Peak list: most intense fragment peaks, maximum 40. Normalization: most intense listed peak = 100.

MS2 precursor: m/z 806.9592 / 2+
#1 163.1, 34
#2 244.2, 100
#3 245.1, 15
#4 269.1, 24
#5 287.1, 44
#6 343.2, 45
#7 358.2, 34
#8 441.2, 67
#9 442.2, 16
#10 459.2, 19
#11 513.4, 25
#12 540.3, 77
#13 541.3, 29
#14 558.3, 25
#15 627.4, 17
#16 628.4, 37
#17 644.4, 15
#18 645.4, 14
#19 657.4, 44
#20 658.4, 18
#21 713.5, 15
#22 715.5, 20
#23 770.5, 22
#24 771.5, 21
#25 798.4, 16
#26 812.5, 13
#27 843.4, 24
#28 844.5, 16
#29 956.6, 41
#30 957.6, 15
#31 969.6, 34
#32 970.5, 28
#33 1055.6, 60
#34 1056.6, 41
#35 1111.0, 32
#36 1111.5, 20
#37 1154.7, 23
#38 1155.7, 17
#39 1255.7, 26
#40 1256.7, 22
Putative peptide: (carb)-ATAATVVLQAMGLVPK
Conf.: 75%
Lower-ranked matches: anything else (25%)
Observed mass: 1611.904 Da
Fragment matches:
y2: 244.2
b6-H2O: 540.3
b5-H2O: 441.2
y10: 1055.6
y3: 343.2
b7: 657.4
b3: 287.1
y10 isotope: 1056.6
y9: 956.6
y12++: 628.4
b4: 358.2
b10: 969.6
b6-H2O isotope: 541.3
y12: 1255.7
y5: 513.4
b6: 558.3
b3-H2O: 269.1
y8: 843.4
y11: 1154.7
y12 isotope: 1256.7
b8: 770.5
y7: 715.5
b5: 459.2
b7 isotope: 658.4
y11 isotope: 1155.7
y6-NH3: 627.4
y8 isotope: 844.5
b5-H2O isotope: 442.2
y9 isotope: 957.6
y6: 644.4

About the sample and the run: Origin (species): Homo sapiens. Proteolysis: trypsin. The measurements used Orbitrap Fusion Lumos as the mass spectrometer and HCD for fragmentation. The fragment scans are low resolution (about ±0.5 m/z).